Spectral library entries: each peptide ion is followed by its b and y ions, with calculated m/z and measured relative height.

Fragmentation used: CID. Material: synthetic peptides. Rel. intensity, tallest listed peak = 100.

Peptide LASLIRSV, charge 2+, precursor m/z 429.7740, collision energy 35
185.13 37 b2
205.12 5 y2
272.16 8 b3
337.71 10 y6^2
361.22 15 y3
371.23 3 b7^2
385.24 11 b4
474.30 44 y4
498.33 8 b5
587.39 15 y5
654.43 8 b6
674.42 100 y6
741.46 5 b7
745.46 6 y7

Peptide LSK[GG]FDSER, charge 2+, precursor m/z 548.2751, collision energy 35
175.12 8 y1
201.12 5 b2
304.16 14 y2
327.15 4 y5^2
391.19 29 y3
396.70 3 b6^2
443.26 20 b3
448.22 98 y6^2
461.22 2 b7^2
491.73 100 y7^2
506.22 30 y4
590.33 7 b4
653.29 62 y5
705.36 12 b5
792.39 4 b6
895.43 24 y6
921.43 7 b7
982.46 12 y7

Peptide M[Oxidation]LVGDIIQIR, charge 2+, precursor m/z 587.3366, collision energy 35
175.12 3 y1
261.13 24 b2
288.20 7 y2
360.20 53 b3
416.26 21 y3
417.22 6 b4
457.28 2 y8^2
529.35 22 y4
532.24 7 b5
642.43 14 y5
645.33 11 b6
757.46 10 y6
758.41 15 b7
814.48 100 y7
886.47 6 b8
913.55 51 y8
999.55 9 b9

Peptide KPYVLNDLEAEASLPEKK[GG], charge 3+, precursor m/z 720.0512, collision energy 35
261.16 2 y1
308.18 2 y4^2
364.72 1 y5^2
389.25 3 y2
443.75 1 y7^2
472.27 1 b8^2
488.29 3 b4
518.29 1 y3
543.79 2 y9^2
572.31 5 b10^2
601.37 2 b5
608.31 2 y10^2
615.35 100 y4
636.83 11 b11^2
664.86 2 y11^2
672.35 16 b12^2
728.43 12 y5
772.40 7 b14^2
815.46 18 y6
830.44 2 b7
835.93 1 y14^2
885.47 2 y15^2
886.50 8 y7
943.52 2 b8
949.50 4 b17^2
967.00 5 y16^2
1015.54 8 y8
1072.57 3 b9
1143.60 2 b10
1215.62 3 y10
1272.65 2 b11
1543.80 2 b14

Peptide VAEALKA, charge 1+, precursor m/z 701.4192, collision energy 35
218.15 8 y2
300.16 17 b3
331.23 9 y3
371.19 72 b4
402.27 14 y4
484.28 100 b5
531.31 12 y5
602.35 3 y6
612.37 41 b6

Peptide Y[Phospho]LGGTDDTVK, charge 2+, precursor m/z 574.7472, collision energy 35
339.67 5 y6^2
347.23 2 y3
357.12 20 b2
414.14 4 b3
453.23 1 y9^2
462.26 3 y4
471.16 2 b4
678.33 6 y6
735.35 10 y7
792.37 100 y8
802.27 1 b7
905.46 2 y9
1002.38 4 b9

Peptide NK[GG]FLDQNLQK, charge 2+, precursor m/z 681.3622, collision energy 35
275.17 5 y2
357.19 39 b2
388.26 6 y3
502.30 13 y4
503.27 5 y8^2
504.26 27 b3
544.28 1 b8^2
608.31 4 b9^2
617.34 27 b4
624.34 49 y9^2
630.36 37 y5
732.37 28 b5
745.38 46 y6
858.47 43 y7
860.43 8 b6
974.47 6 b7
1005.54 100 y8
1087.55 12 b8
1215.61 11 b9

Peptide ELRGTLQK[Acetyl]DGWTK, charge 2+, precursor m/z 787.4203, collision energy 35
243.13 3 b2
248.16 8 y2
388.70 2 y6^2
399.24 10 b3
399.73 2 b7^2
434.24 8 y3
456.26 8 b4
484.78 5 b8^2
491.26 60 y4
509.27 5 y8^2
542.29 4 b9^2
557.30 6 b5
606.29 14 y5
663.84 6 b11^2
666.36 13 y11^2
670.39 18 b6
714.37 25 b12^2
722.90 99 y12^2
776.39 11 y6
798.45 12 b7
904.45 8 y7
968.55 19 b8
1017.54 5 y8
1083.58 100 b9
1118.58 1 y9
1140.60 20 b10
1175.61 10 y10
1326.68 26 b11
1331.71 2 y11
1427.73 17 b12

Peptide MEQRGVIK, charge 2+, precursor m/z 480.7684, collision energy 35
147.11 13 y1
260.20 17 y2
261.09 6 b2
351.17 92 b6^2
359.27 4 y3
389.15 2 b3
407.72 12 b7^2
415.25 13 y7^2
416.29 31 y4
545.25 6 b4
572.39 6 y5
602.27 4 b5
700.45 15 y6
701.34 54 b6
814.42 100 b7
829.49 6 y7

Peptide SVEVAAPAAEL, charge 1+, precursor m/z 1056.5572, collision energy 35
332.18 1 y3
500.27 97 y5
557.29 12 b6
571.31 21 y6
642.35 12 y7
654.35 5 b7
725.38 14 b8
741.41 3 y8
796.42 41 b9
870.46 6 y9
925.46 100 b10

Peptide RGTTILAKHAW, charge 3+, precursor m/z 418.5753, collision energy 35
205.10 16 y1
276.13 14 y2
306.67 9 y5^2
321.70 2 b6^2
363.21 39 y6^2
489.80 11 b9^2
525.31 100 b10^2
529.31 56 b5
541.29 11 y4
612.33 37 y5
642.39 9 b6
713.43 3 b7
725.41 21 y6
841.53 8 b8

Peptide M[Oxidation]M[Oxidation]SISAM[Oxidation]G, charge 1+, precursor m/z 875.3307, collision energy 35
295.08 19 b2
381.14 6 y4
382.11 7 b3
494.23 7 y5
495.19 57 b4
581.26 22 y6
582.23 33 b5
653.26 39 b6
800.30 100 b7

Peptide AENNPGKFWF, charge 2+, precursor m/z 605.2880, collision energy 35
201.09 2 b2
315.13 2 b3
352.17 14 y2
429.17 16 b4
429.71 3 b8^2
499.23 20 y3
505.25 14 y8^2
522.75 100 b9^2
526.23 1 b5
583.25 3 b6
627.33 2 y4
684.35 2 y5
711.34 31 b7
781.40 31 y6
858.41 36 b8
895.45 5 y7
1009.49 5 y8
1044.49 43 b9

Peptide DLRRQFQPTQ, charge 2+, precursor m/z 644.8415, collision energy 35
248.12 1 y2
345.18 5 y3
473.24 5 y4
530.79 2 y8^2
541.32 2 b4
571.81 4 b9^2
587.33 100 y9^2
904.46 2 y7